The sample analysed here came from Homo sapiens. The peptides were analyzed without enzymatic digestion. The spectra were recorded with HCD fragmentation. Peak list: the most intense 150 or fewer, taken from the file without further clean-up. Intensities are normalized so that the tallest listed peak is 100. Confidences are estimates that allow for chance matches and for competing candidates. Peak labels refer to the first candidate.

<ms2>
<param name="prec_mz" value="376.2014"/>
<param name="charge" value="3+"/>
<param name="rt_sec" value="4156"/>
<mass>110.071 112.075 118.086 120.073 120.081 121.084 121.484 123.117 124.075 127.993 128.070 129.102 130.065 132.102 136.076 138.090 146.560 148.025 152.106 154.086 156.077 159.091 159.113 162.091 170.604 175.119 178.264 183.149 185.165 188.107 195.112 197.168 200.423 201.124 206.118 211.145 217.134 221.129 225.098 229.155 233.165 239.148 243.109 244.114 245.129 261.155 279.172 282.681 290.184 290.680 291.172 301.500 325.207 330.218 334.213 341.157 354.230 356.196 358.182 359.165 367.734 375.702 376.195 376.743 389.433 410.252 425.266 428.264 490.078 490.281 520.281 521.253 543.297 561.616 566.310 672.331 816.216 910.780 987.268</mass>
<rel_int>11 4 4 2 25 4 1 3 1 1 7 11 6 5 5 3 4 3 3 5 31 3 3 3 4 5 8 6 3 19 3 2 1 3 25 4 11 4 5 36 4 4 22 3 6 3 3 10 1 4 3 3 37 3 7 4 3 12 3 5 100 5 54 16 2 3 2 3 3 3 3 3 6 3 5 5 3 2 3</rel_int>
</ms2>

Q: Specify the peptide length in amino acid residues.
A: 9 residues in total.

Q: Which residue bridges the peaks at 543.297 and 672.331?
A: Peak-to-peak difference 129.034; matches glutamate (E), residue mass 129.043.

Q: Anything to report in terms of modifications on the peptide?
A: Nope.

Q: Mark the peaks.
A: y1 at 156.077, y2 at 243.109, y3 at 356.196, immonium H at 110.071, b4 at 543.297, b5 at 672.331, y2-H2O at 225.098, y6-H2O++ at 341.157, b3 at 428.264, y2 isotope at 244.114, immonium W at 159.091, b3-H2O at 410.252

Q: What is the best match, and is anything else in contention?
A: KLWDEVLSH (0.99)

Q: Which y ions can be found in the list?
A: y1, y2 and y3.

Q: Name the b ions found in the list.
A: b3, b4 and b5.

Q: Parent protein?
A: E3 ubiquitin-protein ligase UHRF2 (UHRF2, Q96PU4), residues 708 to 716.

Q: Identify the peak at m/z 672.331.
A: m/z: 672.331 | Ion: b5 | Description: the first 5 residues (KLWDE), charge 1+